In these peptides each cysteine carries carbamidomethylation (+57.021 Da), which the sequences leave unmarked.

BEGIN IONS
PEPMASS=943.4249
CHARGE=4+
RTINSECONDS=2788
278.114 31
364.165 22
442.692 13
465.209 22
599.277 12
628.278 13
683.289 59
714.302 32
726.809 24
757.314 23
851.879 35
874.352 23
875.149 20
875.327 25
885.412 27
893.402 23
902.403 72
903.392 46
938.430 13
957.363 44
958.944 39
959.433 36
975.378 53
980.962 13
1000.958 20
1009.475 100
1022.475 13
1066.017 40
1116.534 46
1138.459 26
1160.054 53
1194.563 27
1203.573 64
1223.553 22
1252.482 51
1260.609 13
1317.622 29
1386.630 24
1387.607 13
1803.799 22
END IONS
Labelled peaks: none
Call: unidentified

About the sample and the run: Taxon: Homo sapiens. Sample conditions: strain: THP-1; material: nuclear lysate; treatment: IgG control immunoprecipitation. The peptides result from digestion with trypsin. Instrument: Q Exactive, HCD.